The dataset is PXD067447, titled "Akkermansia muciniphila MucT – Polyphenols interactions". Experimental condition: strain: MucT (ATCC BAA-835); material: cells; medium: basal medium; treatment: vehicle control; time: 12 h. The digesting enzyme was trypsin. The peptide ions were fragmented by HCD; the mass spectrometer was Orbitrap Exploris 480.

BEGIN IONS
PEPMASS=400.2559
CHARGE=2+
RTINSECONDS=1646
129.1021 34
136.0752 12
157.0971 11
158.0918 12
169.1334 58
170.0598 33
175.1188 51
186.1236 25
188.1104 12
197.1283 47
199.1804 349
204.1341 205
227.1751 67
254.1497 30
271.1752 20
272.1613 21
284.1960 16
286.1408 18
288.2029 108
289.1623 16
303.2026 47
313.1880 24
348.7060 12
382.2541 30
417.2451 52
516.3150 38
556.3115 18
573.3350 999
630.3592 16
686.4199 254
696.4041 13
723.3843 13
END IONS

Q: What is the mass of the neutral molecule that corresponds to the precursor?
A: Using (m/z − 1.00728) × 2, the mass is 798.497 Da.

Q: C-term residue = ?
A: R, arginine.

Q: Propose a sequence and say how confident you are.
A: LLGVELR [high]

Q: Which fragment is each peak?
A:
* 129.1021 = int. GV-CO
* 157.0971 = int. GV
* 158.0918 = y1-NH3
* 175.1188 = y1
* 199.1804 = a2
* 227.1751 = b2
* 271.1752 = y2-NH3
* 284.1960 = b3
* 286.1408 = int. GVE
* 288.2029 = y2
* 417.2451 = y3
* 516.3150 = y4
* 556.3115 = y5-NH3
* 573.3350 = y5
* 686.4199 = y6